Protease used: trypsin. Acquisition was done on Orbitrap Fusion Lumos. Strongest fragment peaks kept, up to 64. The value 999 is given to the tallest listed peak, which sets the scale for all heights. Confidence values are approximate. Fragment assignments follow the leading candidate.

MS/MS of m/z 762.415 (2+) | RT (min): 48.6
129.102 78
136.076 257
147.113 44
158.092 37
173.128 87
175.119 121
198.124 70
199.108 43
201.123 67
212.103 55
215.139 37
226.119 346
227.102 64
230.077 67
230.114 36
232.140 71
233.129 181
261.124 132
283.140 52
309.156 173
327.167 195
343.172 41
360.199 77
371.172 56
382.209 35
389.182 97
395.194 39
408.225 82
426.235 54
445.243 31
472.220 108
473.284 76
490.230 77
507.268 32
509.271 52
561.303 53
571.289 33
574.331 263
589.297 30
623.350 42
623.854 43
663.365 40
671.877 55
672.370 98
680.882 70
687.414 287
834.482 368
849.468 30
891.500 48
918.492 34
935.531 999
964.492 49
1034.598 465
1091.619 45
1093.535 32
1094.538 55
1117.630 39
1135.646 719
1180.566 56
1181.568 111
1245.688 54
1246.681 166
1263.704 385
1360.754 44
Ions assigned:
ion	m/z
y8	935.531
y10	1135.646
y9	1034.598
y11	1263.704
y7	834.482
int(PQ)	226.119
y6	687.414
y5	574.331
Imm-Y	136.076
int(PQT)	327.167
a2	233.129
int(PQT-18)	309.156
y11-17	1246.681
b2	261.124
y1	175.119
b4-18	472.220
y12-17(2+)	672.370
b3	389.182
int(TV-28)	173.128
b4	490.230
y3	360.199
y4	473.284
y2	232.140
int(PQ-28)	198.124
y12(2+)	680.882
int(TV)	201.123
b3-18	371.172
int(QT-18)	212.103
y12-18(2+)	671.877
int(PQTV)	426.235
y11-18	1245.688
a5	561.303
y12	1360.754
y11-18(2+) isotope	623.854
y11-18(2+)	623.350
y3-17	343.172
y10-18	1117.630
y1-17	158.092
int(IT)	215.139
int(QT)	230.114
b5-18	571.289
b5	589.297
Possible peptides:
#1 YPQTVTFITIQGR 99%
Modifications: none
Calculated mass: 1522.8144 Da
Explained intensity: 86%
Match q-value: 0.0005
Measured neutral mass: 1522.815 Da
Order not fixed by the main ion series: none